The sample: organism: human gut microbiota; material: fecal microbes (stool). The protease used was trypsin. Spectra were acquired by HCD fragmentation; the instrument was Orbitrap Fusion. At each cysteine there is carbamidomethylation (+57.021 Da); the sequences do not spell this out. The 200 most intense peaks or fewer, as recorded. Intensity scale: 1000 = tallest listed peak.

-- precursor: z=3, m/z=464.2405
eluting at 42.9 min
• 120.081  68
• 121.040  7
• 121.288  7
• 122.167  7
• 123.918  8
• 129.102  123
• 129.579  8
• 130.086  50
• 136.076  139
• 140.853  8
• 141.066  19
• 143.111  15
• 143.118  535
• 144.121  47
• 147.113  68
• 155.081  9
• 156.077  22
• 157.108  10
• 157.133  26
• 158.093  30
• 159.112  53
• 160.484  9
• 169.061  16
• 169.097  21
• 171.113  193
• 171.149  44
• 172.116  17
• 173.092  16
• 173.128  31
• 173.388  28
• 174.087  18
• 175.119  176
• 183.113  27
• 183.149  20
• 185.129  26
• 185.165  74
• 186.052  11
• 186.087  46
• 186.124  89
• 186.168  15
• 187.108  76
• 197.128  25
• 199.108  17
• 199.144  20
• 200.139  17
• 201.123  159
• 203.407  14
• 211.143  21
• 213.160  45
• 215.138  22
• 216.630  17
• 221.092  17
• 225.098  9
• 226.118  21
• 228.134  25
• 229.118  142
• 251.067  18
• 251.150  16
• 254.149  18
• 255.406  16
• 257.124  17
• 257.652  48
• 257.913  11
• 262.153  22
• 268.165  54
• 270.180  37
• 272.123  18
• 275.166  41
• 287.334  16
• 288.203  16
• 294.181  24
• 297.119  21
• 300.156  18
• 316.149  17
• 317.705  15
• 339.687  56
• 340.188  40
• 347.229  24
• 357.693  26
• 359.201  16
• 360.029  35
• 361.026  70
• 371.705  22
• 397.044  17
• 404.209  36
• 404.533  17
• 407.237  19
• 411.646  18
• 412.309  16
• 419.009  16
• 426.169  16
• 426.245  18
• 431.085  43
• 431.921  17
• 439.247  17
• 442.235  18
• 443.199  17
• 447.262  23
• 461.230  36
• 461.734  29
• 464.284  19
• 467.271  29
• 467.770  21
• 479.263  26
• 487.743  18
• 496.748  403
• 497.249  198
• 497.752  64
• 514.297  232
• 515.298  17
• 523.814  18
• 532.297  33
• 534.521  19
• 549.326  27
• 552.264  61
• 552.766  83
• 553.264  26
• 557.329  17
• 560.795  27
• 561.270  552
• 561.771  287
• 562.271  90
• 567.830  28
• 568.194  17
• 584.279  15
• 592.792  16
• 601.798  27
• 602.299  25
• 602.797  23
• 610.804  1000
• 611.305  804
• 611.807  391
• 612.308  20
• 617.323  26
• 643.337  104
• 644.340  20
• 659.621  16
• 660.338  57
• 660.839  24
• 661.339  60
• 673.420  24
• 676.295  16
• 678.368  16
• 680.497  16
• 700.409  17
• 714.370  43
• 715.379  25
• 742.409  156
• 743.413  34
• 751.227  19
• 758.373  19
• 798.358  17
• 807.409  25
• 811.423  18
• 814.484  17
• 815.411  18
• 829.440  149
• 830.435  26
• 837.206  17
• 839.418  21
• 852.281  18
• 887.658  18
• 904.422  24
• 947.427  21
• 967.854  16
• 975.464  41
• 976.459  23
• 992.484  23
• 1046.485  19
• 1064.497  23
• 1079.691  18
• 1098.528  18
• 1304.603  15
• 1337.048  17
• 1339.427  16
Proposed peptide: AVVEANEEAFRR
Assignment confidence: 99%
Modifications: none
Formula: C59H95N19O20
Theoretical neutral mass: 1389.7001 Da
Mass error: -0.3 ppm
Share of listed intensity explained: 63%
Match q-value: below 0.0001
Order not shown by the fragments: A9-R11
Assignments: {"175.119": "y1", "549.326": "y4", "275.166": "y4++", "678.368": "y5", "339.687": "y5++", "807.409": "y6", "404.209": "y6++", "461.230": "y7++", "992.484": "y8", "496.748": "y8++", "561.270": "y9++", "610.804": "y10++", "660.338": "y11++", "171.113": "b2", "270.180": "b3", "157.108": "y1-H2O", "158.093": "y1-NH3", "532.297": "y4-NH3", "661.339": "y5-NH3", "904.422": "y7-NH3", "975.464": "y8-NH3", "487.743": "y8-H2O++", "552.264": "y9-H2O++", "601.798": "y10-H2O++", "143.118": "a2", "171.149": "internal VV-CO", "186.087": "internal AN", "199.144": "internal VV", "201.123": "internal VE-CO", "229.118": "internal VE", "300.156": "internal VEA", "120.081": "imm. F", "144.121": "a2 M+1", "172.116": "b2 M+1", "340.188": "y5++ M+1", "461.734": "y7++ M+1", "497.249": "y8++ M+1", "497.752": "y8++ M+2", "552.766": "y9-H2O++ M+1", "553.264": "y9-H2O++ M+2", "561.771": "y9++ M+1", "562.271": "y9++ M+2", "602.299": "y10-H2O++ M+1", "602.797": "y10-H2O++ M+2", "611.305": "y10++ M+1", "611.807": "y10++ M+2", "612.308": "y10++ M+3", "660.839": "y11++ M+1", "976.459": "y8-NH3 M+1"}